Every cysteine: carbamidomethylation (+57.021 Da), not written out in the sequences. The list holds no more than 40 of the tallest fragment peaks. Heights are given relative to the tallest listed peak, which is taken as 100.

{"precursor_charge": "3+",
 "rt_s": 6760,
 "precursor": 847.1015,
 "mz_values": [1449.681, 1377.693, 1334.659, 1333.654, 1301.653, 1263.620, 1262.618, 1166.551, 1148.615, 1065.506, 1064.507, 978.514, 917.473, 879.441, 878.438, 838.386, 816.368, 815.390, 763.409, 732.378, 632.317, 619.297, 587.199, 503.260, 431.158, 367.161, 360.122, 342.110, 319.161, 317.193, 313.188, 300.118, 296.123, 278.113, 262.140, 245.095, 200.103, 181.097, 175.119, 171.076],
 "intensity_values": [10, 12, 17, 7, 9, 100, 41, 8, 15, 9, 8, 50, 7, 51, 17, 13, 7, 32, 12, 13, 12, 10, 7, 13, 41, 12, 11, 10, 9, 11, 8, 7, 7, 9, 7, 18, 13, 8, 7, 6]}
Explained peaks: 200.103: b2 | 632.317: y6 | 319.161: y3 | 1301.653: y12 | 313.188: b3 | 262.140: y2 | 917.473: y8
Assignment: AQLVSNNAQGAALGAQQWVEAIGDK - probable
PTMs: none; Precursor error: +0.0 ppm; Cleavages seen: 7 of 24; Observed mass: 2538.283 Da; Residues the ladder does not order: A1-Q2, V4-L13, G14-Q17, W18-V19, E20-I22, D24-K25
Further peaks fit a co-eluting peptide: M(+15.99)PDAPTWDFIADAAR (2+, m/z 846.89): 175.119: y1 | 245.095: b2 | 317.193: y3 | 360.122: b3 | 431.158: b4 | 503.260: y5 | 763.409: y7 | 878.438: y8 | 1262.618: y11 | 1333.654: y12

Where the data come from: Digestion enzyme: trypsin. These are HCD spectra acquired on Orbitrap Exploris 480.